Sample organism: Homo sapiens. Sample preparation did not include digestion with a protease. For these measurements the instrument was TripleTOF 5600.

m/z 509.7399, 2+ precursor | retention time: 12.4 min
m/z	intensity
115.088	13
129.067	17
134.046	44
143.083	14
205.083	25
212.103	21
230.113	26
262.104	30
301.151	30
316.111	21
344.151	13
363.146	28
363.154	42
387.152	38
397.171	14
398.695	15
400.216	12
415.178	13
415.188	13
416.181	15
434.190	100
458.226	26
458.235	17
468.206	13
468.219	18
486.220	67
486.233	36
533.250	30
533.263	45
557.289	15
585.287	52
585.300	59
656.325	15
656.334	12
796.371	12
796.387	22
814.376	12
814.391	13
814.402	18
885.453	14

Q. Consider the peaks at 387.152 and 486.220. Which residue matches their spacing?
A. The residue matching the gap of 99.068 is valine (V), residue mass 99.068.

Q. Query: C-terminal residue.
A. Residue: aspartate (D).

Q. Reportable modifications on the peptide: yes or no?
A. No reportable modification.

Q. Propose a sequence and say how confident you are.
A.
* AAEDVVATGAD	0.99

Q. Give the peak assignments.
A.
mz,ion
115.088,a2+
129.067,int GA
134.046,y1+
143.083,b2+
205.083,y2+
212.103,int ATG-H2O
230.113,int ATG
262.104,y3+
301.151,int ATGA
316.111,int AED
344.151,int EDV
363.154,y4+
387.152,b4+
415.188,int AEDV
416.181,y5-H2O+
434.190,y5+
458.226,a5+
468.206,b5-H2O+
486.220,b5+
533.263,y6+
557.289,a6+
585.287,b6+
656.325,b7+
796.387,b9-H2O+
814.391,b9+
885.453,b10+

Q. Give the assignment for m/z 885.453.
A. The ion observed at m/z 885.453 is b10+. It represents the first 10 residues (AAEDVVATGA), charge 1+.

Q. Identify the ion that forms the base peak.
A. The identity of the m/z 434.190 peak is y5+: the last 5 residues (ATGAD), charge 1+.